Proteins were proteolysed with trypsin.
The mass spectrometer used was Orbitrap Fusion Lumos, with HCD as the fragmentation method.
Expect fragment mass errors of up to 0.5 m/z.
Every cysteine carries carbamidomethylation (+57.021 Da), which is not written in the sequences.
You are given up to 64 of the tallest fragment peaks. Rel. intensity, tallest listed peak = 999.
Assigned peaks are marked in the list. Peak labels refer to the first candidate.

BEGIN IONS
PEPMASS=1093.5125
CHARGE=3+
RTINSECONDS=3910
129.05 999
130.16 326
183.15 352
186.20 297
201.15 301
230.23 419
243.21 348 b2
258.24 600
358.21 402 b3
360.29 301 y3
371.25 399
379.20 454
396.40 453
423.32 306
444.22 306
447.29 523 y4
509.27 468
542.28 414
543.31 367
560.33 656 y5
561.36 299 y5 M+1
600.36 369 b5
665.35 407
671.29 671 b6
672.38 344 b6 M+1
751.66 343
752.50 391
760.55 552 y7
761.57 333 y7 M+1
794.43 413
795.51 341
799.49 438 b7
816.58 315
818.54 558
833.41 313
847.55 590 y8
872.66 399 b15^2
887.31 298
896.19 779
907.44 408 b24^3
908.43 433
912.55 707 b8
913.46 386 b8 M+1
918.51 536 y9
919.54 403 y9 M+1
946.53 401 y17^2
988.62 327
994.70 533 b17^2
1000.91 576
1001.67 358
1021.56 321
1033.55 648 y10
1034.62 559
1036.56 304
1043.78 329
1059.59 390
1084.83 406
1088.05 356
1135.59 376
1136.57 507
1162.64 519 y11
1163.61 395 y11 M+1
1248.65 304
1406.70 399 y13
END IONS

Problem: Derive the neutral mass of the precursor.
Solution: Result 3277.516 Da; calc: (m/z − 1.00728) × 3.

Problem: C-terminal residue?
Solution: Residue: lysine (K).

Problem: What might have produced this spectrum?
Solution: KNDLEAQLKEMSDQLEDEEDASAELSNVK
Certainty: very high

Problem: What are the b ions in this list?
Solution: b2, b3, b5, b6, b7, b8, b15, b17 and b24.

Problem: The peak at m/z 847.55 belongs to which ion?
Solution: m/z 847.55 corresponds to y8, i.e. the last 8 residues (SAELSNVK), charge 1+.

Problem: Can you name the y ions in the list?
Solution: y3, y4, y5, y7, y8, y9, y10, y11, y13 and y17.

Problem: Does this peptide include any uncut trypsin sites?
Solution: 2, on the C-terminal side of K1 and K9.